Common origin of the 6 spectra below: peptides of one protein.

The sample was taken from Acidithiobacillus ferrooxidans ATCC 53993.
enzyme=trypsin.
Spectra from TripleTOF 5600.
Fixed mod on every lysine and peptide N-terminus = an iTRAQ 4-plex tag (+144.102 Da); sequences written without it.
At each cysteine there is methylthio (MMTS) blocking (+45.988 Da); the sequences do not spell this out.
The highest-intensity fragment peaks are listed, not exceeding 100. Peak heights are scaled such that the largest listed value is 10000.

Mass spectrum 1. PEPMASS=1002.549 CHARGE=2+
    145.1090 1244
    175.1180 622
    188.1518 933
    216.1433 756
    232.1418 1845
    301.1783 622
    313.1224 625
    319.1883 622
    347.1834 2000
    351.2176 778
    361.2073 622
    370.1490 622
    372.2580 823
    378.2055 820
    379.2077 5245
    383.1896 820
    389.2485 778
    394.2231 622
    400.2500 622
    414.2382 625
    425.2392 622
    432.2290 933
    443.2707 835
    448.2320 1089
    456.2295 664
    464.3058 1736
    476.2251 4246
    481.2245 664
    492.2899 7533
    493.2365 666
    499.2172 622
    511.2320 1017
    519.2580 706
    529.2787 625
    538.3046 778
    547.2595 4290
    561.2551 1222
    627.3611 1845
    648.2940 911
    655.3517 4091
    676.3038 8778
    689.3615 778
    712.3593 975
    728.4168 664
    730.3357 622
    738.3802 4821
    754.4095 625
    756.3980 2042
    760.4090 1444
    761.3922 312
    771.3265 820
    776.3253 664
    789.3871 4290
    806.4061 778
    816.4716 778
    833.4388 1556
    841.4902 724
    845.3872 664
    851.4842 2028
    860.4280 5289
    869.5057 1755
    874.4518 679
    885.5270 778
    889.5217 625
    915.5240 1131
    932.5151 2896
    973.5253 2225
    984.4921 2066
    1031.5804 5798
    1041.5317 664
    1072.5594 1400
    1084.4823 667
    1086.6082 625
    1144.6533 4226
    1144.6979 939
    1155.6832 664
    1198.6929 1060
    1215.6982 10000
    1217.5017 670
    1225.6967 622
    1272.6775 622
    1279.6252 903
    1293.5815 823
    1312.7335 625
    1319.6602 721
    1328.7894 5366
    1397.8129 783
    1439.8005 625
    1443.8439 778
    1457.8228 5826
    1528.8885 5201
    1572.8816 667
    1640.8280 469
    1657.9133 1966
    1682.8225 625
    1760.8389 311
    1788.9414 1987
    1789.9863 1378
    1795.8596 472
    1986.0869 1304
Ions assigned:
175.1180,y1
561.2551,y4
833.4388,y5
932.5151,y6
1031.5804,y7
1144.6979,y8
1215.6982,y9
1328.7894,y10
1457.8228,y11
1528.8885,y12
1657.9133,y13
1788.9414,y14
216.1433,b1
347.1834,b2
476.2251,b3
547.2595,b4
676.3038,b5
789.3871,b6
860.4280,b7
973.5253,b8
1072.5594,b9
1443.8439,b11
1572.8816,b12
1198.6929,y9-NH3
1439.8005,y11-H2O
188.1518,a1
319.1883,a2
448.2320,a3
761.3922,a6
145.1090,tag ion
Plausible peptides:
* AMEAEIALVVKEQER (99%)

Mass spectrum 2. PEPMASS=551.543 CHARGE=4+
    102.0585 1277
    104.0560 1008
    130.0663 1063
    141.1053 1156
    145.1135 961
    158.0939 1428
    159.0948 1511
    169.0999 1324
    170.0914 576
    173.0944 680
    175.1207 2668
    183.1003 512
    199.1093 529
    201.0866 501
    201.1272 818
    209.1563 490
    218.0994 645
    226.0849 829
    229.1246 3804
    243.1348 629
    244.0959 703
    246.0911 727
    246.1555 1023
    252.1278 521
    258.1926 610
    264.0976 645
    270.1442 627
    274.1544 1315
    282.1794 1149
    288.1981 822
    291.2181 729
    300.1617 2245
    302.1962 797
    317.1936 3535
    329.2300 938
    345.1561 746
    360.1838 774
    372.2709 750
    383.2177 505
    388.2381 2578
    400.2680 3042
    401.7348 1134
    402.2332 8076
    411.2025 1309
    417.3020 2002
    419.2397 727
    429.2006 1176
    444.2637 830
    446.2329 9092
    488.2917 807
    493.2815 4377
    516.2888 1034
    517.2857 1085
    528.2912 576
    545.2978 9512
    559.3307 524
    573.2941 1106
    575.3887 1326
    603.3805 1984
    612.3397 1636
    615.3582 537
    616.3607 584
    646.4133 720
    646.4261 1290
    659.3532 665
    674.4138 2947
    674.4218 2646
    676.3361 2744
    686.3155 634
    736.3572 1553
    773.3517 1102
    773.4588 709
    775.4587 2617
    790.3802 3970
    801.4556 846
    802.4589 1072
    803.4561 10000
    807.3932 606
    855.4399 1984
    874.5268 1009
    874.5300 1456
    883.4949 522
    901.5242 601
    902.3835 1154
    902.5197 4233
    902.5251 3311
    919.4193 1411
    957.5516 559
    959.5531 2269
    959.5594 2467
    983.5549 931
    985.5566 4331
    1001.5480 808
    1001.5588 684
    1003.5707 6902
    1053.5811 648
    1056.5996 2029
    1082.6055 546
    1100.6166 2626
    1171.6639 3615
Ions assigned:
175.1207,y1
246.1555,y2
317.1936,y3
446.2329,y4
545.2978,y5
676.3361,y6
790.3802,y7
919.4193,y8
417.3020,b1
209.1563,b1^2
603.3805,b2
302.1962,b2^2
674.4218,b3
803.4561,b4
402.2332,b4^2
902.5251,b5
1003.5707,b6
1100.6166,b7
1171.6639,b8
158.0939,y1-NH3
229.1246,y2-NH3
300.1617,y3-NH3
429.2006,y4-NH3
773.3517,y7-NH3
902.3835,y8-NH3
985.5566,b6-H2O
493.2815,b6-H2O^2
1082.6055,b7-H2O
575.3887,a2
646.4261,a3
775.4587,a4
874.5300,a5
201.0866,int AE
270.1442,int TPA
282.1794,int PAL
345.1561,int NMV
Plausible peptides:
* KWAEVTPALENMVEAAR (99%)

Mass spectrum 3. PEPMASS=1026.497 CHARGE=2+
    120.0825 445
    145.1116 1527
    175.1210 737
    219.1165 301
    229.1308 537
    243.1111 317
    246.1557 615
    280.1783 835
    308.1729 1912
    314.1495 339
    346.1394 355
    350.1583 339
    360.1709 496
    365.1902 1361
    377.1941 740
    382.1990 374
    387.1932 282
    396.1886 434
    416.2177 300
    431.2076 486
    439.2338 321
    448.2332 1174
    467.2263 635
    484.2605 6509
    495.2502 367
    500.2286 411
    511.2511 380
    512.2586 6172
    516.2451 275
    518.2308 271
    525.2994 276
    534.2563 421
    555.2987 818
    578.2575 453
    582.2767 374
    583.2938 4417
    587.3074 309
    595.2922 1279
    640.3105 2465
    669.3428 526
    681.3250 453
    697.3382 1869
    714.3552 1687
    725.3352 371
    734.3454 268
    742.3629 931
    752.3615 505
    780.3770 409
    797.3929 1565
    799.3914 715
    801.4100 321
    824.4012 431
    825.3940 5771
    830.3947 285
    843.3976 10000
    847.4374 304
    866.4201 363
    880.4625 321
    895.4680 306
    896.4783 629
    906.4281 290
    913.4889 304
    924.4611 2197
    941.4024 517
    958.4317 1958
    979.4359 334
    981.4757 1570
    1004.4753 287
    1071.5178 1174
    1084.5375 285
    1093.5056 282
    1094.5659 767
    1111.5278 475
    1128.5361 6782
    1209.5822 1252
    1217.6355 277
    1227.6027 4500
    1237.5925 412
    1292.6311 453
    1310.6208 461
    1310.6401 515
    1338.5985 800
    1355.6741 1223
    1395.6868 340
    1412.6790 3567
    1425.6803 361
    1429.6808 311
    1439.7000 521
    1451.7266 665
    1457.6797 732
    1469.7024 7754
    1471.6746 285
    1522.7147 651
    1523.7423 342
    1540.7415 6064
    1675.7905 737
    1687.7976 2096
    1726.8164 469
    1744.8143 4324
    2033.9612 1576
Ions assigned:
175.1210,y1
246.1557,y2
377.1941,y3
448.2332,y4
595.2922,y5
742.3629,y6
843.3976,y7
958.4317,y8
1071.5178,y9
1128.5361,y10
1227.6027,y11
1355.6741,y12
1412.6790,y13
1469.7024,y14
1540.7415,y15
1687.7976,y16
1744.8143,y17
308.1729,b1
365.1902,b2
512.2586,b3
583.2938,b4
640.3105,b5
697.3382,b6
825.3940,b7
924.4611,b8
981.4757,b9
1094.5659,b10
1209.5822,b11
1310.6401,b12
1457.6797,b13
1675.7905,b15
229.1308,y2-NH3
360.1709,y3-NH3
431.2076,y4-NH3
725.3352,y6-NH3
941.4024,y8-NH3
1111.5278,y10-NH3
669.3428,y12-H2O^2
1395.6868,y13-NH3
1451.7266,y14-H2O
1522.7147,y15-H2O
1523.7423,y15-NH3
1726.8164,y17-H2O
1292.6311,b12-H2O
1439.7000,b13-H2O
280.1783,a1
484.2605,a3
555.2987,a4
797.3929,a7
396.1886,int TFF
467.2263,int TFFA
120.0825,imm(F)
Plausible peptides:
* YGFAGGQVGLDTFFAMAR (99%)

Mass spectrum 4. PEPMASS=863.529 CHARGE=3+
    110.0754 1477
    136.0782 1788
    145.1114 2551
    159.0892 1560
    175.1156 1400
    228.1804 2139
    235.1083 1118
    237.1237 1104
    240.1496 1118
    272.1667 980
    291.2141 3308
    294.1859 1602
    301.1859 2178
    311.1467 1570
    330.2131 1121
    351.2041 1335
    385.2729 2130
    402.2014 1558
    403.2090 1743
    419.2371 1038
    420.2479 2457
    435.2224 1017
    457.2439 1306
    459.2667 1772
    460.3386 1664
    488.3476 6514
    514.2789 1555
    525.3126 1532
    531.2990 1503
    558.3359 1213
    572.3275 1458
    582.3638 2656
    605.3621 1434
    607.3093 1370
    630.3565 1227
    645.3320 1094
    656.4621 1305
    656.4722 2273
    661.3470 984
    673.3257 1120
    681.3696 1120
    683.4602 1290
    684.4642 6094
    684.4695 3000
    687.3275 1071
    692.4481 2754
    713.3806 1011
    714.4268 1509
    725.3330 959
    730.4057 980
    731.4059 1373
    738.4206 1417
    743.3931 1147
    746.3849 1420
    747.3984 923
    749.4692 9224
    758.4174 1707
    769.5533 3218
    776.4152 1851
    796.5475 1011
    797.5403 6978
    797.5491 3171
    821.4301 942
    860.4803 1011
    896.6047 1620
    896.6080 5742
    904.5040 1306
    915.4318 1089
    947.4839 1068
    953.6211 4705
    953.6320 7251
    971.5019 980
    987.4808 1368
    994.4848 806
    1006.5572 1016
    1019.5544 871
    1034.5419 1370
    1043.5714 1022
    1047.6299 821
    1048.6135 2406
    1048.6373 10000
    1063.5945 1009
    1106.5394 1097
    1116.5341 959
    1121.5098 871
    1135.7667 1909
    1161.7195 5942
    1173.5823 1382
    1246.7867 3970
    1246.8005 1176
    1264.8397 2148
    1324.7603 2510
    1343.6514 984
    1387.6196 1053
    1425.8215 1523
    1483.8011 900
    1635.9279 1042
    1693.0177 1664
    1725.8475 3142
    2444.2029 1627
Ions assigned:
291.2141,y1
692.4481,y3
749.4692,y4
1048.6373,y6
1161.7195,y7
1324.7603,y8
1425.8215,y9
1693.0177,y12
488.3476,b2
684.4642,b4
797.5491,b5
896.6080,b6
953.6320,b7
1264.8397,b10
1246.8005,b10-H2O
656.4722,a4
769.5533,a5
459.2667,int GKE
136.0782,imm(Y)
159.0892,imm(W)
Plausible peptides:
* AKPVLVGPITYLWLGKEK (99%)

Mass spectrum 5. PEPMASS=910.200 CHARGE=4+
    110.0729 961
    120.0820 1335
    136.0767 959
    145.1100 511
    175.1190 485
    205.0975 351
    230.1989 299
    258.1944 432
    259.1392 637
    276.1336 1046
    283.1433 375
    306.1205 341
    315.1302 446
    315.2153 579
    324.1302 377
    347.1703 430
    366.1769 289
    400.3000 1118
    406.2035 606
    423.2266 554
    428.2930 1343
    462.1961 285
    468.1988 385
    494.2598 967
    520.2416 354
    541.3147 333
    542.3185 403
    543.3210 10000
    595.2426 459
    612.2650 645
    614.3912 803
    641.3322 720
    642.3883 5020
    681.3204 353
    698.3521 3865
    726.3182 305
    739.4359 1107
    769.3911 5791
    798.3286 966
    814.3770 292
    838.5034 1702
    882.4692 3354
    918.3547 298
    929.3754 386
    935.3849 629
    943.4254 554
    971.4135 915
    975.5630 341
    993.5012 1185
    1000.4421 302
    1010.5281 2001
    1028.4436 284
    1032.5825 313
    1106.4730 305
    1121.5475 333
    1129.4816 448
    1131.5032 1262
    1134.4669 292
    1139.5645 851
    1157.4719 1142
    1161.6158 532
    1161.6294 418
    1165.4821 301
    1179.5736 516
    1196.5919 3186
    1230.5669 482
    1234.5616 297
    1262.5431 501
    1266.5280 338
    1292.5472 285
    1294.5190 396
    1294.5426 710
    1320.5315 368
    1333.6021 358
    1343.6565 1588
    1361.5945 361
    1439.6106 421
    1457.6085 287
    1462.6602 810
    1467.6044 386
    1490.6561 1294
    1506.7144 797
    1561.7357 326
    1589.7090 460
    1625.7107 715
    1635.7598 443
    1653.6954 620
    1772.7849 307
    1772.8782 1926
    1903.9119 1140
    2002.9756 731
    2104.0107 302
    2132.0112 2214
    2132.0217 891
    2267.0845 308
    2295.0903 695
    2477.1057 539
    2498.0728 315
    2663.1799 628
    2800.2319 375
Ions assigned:
175.1190,y1
423.2266,y3
494.2598,y4
641.3322,y5
698.3521,y6
769.3911,y7
882.4692,y8
1010.5281,y9
1139.5645,y10
1196.5919,y11
1343.6565,y12
1506.7144,y13
1635.7598,y14
2477.1057,y21
2663.1799,y23
2800.2319,y24
258.1944,b1
315.2153,b2
428.2930,b3
543.3210,b4
642.3883,b5
739.4359,b6
838.5034,b7
975.5630,b8
1032.5825,b9
1161.6294,b10
1772.8782,b15
1903.9119,b16
2002.9756,b17
2132.0217,b18
2295.0903,b19
1121.5475,b29^3
259.1392,y2-NH3
406.2035,y3-NH3
681.3204,y6-NH3
993.5012,y9-NH3
1179.5736,y11-NH3
1230.5669,y21-NH3^2
230.1989,a1
400.3000,a3
614.3912,a5
2267.0845,a19
366.1769,int FAF
520.2416,int PVHGE
612.2650,int PERND
120.0820,imm(F)
136.0767,imm(Y)
Plausible peptides:
* LGIDVPVHGEPERNDMVEYFGEQLAGFAFTR (99%)

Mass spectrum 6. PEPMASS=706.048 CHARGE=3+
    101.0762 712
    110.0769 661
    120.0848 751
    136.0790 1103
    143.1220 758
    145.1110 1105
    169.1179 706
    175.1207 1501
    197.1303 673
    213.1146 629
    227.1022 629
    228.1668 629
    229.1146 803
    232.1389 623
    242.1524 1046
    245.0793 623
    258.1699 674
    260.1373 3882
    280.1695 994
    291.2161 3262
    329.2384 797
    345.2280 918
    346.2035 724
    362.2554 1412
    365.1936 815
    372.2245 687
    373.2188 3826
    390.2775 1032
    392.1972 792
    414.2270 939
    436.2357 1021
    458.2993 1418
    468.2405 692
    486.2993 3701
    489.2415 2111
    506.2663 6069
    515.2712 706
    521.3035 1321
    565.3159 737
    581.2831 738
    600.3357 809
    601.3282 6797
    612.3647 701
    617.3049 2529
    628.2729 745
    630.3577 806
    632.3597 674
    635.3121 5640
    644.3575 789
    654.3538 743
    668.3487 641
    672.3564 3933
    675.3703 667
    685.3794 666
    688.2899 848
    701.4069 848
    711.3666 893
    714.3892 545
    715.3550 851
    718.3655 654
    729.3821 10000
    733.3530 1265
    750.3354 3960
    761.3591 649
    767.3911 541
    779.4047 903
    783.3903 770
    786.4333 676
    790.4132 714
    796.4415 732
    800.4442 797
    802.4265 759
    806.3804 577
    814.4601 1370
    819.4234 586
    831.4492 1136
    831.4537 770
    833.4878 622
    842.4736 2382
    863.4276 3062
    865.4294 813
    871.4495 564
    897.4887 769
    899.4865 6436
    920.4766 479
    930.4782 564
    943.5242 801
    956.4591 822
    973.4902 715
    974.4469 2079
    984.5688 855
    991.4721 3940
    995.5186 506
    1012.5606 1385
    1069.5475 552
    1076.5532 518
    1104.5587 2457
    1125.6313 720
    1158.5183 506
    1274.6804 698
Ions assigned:
175.1207,y1
506.2663,y4
635.3121,y5
750.3354,y6
863.4276,y7
991.4721,y8
1104.5587,y9
1274.6804,y11
260.1373,b1
373.2188,b2
486.2993,b3
601.3282,b4
672.3564,b5
729.3821,b6
842.4736,b7
899.4865,b8
1012.5606,b9
392.1972,y3-NH3
489.2415,y4-NH3
617.3049,y5-H2O
973.4902,y8-H2O
974.4469,y8-NH3
600.3357,y10-H2O^2
685.3794,y12-H2O^2
714.3892,y13-NH3^2
920.4766,y17-NH3^2
654.3538,b5-H2O
711.3666,b6-H2O
232.1389,a1
345.2280,a2
458.2993,a3
227.1022,int EP
229.1146,int ID
Plausible peptides:
* DLIDAGIGIIQIDEPAYR (99%)

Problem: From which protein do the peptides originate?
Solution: 5-methyltetrahydropteroyltriglutamate--homocysteine methyltransferase (metE, B5ELU7).

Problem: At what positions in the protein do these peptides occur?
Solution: YGFAGGQVGLDTFFAMAR (83-100), AKPVLVGPITYLWLGKEK (152-169), AMEAEIALVVKEQER (489-503), LGIDVPVHGEPERNDMVEYFGEQLAGFAFTR (504-534), DLIDAGIGIIQIDEPAYR (616-633), KWAEVTPALENMVEAAR (761-777).

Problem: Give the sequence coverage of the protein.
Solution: The covered part amounts to 117 of 784 residues (15%).